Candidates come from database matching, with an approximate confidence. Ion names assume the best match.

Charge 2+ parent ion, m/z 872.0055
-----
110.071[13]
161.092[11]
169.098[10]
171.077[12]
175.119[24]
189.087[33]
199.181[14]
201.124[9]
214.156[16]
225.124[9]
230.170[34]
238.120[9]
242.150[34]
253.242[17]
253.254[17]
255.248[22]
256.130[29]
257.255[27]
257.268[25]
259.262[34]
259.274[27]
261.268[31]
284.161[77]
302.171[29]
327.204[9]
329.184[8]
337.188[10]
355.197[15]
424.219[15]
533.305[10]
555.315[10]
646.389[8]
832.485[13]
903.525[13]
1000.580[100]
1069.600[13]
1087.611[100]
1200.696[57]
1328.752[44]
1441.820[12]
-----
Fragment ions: 175.119 y1 +R; 533.305 y5; 646.389 y6 +L; 832.485 y8 +SV; 903.525 y9 +A; 1000.580 y10 +P; 1087.611 y11 +S; 1200.696 y12 +L; 1328.752 y13 +Q; 189.087 b2 +TS; 302.171 b3 +I; 1069.600 y11-H2O; 171.077 b2-H2O; 284.161 b3-H2O; 161.092 a2; 169.098 internal PA; 201.124 internal SI; 214.156 internal IQ-CO; 238.120 internal SPA-H2O; 242.150 internal IQ; 256.130 internal SPA; 329.184 internal QLS; 355.197 internal PASV; 555.315 internal PASVLS
Sequence: TSIIQLSPASVLSVTAR (99%)
Mods: none; Formula: C76H135N21O25; From protein: Obscurin-RhoGEF (MGAL_10B050380, A0A8B6D3Z8); Location: 1764-1780

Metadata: Sample species: Mytilus galloprovincialis. The sample: material: oocytes; multiplexed conditions: seawater control, DMSO 1.5 M, ethylene glycol 1.5 M, each cryoprotectant with flash freezing or monitored slow freezing; fraction: 6. Proteolysis: trypsin. MS used: LTQ Orbitrap Elite.